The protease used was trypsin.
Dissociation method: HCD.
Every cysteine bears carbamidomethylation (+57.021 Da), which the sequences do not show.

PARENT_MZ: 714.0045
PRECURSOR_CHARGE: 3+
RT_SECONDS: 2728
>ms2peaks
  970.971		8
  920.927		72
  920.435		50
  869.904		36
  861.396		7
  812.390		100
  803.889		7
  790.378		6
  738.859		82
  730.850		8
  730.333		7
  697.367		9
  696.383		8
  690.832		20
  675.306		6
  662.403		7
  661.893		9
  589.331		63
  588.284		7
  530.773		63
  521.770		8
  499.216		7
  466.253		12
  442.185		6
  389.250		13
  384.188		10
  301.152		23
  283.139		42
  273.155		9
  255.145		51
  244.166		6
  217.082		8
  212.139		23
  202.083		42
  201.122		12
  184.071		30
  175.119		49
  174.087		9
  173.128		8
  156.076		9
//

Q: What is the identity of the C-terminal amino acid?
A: It is arginine (R).

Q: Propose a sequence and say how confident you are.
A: (+43.01)-GTVTDFPGFDERADAETLR
Confidence: 99%

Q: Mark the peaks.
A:
| m/z | ion |
|---|---|
| 812.39 | y14++ |
| 738.86 | y13++ |
| 589.33 | y5 |
| 530.77 | y9++ |
| 920.44 | y16++ |
| 175.12 | y1 |
| 202.08 | b2 |
| 283.14 | b3-H2O |
| 869.90 | y15++ |
| 184.07 | b2-H2O |
| 301.15 | b3 |
| 389.25 | y3 |
| 201.12 | int TV |
| 466.25 | y8++ |
| 384.19 | b4-H2O |
| 273.16 | a3 |
| 174.09 | a2 |
| 173.13 | int TV-CO |
| 521.77 | y9-H2O++ |
| 217.08 | int TD |
| 499.22 | b5-H2O |
| 588.28 | y10++ |
| 861.40 | y15-NH3++ |

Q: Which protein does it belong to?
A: Annexin A5 (ANXA5, P08758), residues 7 to 25.

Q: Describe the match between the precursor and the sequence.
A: The error is +2.2 ppm, given a calculated m/z of 714.0029.

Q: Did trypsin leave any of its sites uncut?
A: 1, C-terminal to R12.